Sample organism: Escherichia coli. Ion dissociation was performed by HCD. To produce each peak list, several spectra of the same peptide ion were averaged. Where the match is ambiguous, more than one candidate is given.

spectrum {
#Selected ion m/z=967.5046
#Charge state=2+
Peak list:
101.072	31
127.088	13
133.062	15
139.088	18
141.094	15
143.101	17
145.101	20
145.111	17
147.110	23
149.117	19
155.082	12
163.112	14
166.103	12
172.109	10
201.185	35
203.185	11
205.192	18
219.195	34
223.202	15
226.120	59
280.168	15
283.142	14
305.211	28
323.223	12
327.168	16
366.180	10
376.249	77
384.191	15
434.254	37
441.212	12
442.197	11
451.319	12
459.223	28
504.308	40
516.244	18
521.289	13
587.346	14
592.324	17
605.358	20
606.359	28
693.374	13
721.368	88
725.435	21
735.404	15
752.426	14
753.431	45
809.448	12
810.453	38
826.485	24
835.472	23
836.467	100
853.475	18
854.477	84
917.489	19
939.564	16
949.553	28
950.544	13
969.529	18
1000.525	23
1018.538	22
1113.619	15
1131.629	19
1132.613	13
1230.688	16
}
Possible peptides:
1. [iTRAQ8plex]-ESAEPVTIVSTGPQTN [99%]
Modified residues: an iTRAQ 8-plex tag on the N-terminus
Elemental formula: C75[13C]7H136N21[15N]O31
Share of listed intensity explained: 30%
From protein: Pyrimidine-specific ribonucleoside hydrolase RihA (rihA, P41409)
Protein positions: 114-129
Taxon: Escherichia coli
Explained peaks: 721.37 is b4; 434.25 is b1; 101.07 is imm(Q); 459.22 is y4; 305.21 is cleaved tag; 1000.53 is b7-H2O; 1018.54 is b7; 1131.63 is b8; 917.49 is b6; 516.24 is y5; 592.32 is b3; 327.17 is int PQT; 1230.69 is b9; 133.06 is y1; 1113.62 is b8-H2O; 384.19 is int TGPQ; 283.14 is int GPQ; 693.37 is a4; 521.29 is b2; 441.21 is y4-H2O; 442.20 is y4-NH3